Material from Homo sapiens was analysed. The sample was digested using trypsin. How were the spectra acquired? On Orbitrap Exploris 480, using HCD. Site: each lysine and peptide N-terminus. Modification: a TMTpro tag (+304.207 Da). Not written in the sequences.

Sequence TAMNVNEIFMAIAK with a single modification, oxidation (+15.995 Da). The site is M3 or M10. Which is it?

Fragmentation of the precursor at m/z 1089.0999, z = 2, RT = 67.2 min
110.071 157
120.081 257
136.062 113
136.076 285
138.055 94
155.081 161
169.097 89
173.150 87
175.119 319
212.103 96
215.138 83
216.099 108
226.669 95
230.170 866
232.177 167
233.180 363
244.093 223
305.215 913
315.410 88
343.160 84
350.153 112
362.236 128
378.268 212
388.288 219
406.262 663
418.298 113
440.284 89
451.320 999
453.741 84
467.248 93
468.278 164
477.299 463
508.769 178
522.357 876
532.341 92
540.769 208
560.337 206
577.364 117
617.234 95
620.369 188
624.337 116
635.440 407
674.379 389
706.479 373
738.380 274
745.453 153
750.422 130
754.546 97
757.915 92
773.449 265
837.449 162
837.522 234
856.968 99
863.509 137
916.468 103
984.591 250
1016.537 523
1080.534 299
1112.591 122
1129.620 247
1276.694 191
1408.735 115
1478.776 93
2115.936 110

With the modification on M3 there is a fit to b_4 at 738.380, y_6 at 984.591 and b_7 at 1080.534; with it on M10 there is not. M3 carries the modification: TAM(+15.99)NVNEIFMAIAK.

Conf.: near certain
Annotated peaks: 451.320: y_1, 305.215: intact tag, 522.357: y_2, 406.262: b_1, 1016.537: b_7-CH4SO, 477.299: b_2, 635.440: y_3, 674.379: b_4-CH4SO, 706.479: y_4, 1080.534: b_7, 738.380: b_4, 773.449: b_5-CH4SO, 120.081: imm(F), 984.591: y_6, 1129.620: b_8-CH4SO, 837.522: y_5, 378.268: a_1, 560.337: b_3-CH4SO, 1276.694: b_9-CH4SO, 837.449: b_5, 624.337: b_3, 350.153: int(FMA), 343.160: int(VNE)